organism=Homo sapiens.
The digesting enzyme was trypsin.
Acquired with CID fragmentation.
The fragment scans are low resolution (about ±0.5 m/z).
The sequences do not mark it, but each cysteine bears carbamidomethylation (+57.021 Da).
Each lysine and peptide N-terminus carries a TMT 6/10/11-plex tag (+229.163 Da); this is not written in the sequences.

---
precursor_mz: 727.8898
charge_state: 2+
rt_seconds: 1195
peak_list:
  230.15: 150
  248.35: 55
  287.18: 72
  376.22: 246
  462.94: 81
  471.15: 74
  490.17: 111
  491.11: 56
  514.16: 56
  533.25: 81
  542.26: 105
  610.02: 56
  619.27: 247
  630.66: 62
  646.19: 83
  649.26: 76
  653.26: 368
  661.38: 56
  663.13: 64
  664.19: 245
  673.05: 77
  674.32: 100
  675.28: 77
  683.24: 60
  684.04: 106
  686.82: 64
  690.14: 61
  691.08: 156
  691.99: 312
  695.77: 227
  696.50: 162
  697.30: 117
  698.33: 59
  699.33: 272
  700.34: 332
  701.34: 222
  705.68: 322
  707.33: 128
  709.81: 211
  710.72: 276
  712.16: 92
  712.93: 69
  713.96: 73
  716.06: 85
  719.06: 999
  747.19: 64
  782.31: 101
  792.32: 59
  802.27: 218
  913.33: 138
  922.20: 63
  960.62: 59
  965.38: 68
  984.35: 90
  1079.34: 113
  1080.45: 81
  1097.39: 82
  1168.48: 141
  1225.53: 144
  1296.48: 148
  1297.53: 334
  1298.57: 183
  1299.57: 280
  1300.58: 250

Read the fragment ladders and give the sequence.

Precursor neutral mass is 1453.765 Da (m/z 727.8898, charge state 2+).

The y ions, taken from the C-terminus, build up from water plus a proton (19.018):
y1 376.22: +357.20 = K(+229.16)
y2 490.17: +113.95 = N
y3 653.26: +163.09 = Y
y4 782.31: +129.05 = E
y5 913.33: +131.02 = M
y6 984.35: +71.02 = A
y8 1168.48: +184.13 = maybe A + L/I, or P + S; order not shown
The whole peptide (MH+) lies 286.29 above the last y ion, matching G with the terminal +229.16

The b series is read from the N-terminus and starts from a proton (1.007):
b1 287.18: +286.17 = G with the terminal +229.16
b3 471.15: +183.97 = maybe A + L/I, or P + S; order not shown
b4 542.26: +71.11 = A
b6 802.27: +260.01 = maybe E + M, or F + L/I, or L/I + M(+15.99), or P + Y; order not shown
b7 965.38: +163.11 = Y
b8 1079.34: +113.96 = N
From the final b ion to the full peptide (MH+, water subtracted): 357.42 = K(+229.16)

The steps fix G[gap 183.97]AMEYNK, where a mass stands for residues that they leave open.

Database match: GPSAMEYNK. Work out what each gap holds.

PS weighs 184.085, for the gap of 183.97.
Whole peptide: calculated 1453.764 Da, measured 1453.765.

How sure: 99%
Peak labels: [(376.22, "y1"), (490.17, "y2"), (653.26, "y3"), (782.31, "y4"), (913.33, "y5"), (984.35, "y6"), (1168.48, "y8"), (287.18, "b1"), (471.15, "b3"), (542.26, "b4"), (802.27, "b6"), (965.38, "b7"), (1079.34, "b8"), (514.16, "a4"), (719.06, "parent-H2O 2+"), (1080.45, "b8 13C")]